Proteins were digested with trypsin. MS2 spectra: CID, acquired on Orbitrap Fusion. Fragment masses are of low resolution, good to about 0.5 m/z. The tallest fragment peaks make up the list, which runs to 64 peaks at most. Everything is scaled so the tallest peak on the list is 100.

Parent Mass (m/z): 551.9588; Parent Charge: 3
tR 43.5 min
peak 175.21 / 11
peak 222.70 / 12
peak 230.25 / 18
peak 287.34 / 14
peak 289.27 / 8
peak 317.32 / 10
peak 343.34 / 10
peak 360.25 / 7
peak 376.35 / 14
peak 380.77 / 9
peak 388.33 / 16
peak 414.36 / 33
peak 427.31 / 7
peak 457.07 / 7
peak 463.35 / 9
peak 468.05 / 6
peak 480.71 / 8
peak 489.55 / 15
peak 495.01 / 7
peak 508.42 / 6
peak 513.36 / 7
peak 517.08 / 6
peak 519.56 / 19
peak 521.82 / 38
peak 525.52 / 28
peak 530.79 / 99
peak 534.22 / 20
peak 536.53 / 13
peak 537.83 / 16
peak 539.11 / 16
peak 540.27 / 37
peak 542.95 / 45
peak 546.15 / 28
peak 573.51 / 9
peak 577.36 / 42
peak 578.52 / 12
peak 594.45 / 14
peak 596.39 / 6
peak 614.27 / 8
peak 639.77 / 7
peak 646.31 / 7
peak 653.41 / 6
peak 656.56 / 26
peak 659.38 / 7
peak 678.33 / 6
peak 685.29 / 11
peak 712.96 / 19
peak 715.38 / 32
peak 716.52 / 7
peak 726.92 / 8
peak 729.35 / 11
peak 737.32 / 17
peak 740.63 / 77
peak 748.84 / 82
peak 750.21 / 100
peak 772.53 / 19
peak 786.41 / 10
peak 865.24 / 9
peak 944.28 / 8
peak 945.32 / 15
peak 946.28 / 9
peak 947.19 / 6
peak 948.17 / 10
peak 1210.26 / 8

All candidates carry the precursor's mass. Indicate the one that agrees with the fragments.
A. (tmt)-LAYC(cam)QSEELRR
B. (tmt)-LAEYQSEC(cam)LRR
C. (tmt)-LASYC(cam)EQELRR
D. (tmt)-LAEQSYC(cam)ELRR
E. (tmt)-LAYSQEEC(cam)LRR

A

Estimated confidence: secure
Fragment assignments:
m/z 175.21: y1+
m/z 222.70: y3++
m/z 573.51: y4+
m/z 287.34: y4++
m/z 539.11: y8++
m/z 656.56: y10++
m/z 343.34: b1+
m/z 577.36: b3+
m/z 737.32: b4+
m/z 740.63: b10++
m/z 427.31: y3-NH3+
m/z 653.41: b9-H2O++
m/z 414.36: b2+ or y9+++
m/z 546.15: precursor-H2O+++
m/z 578.52: b3+ isotope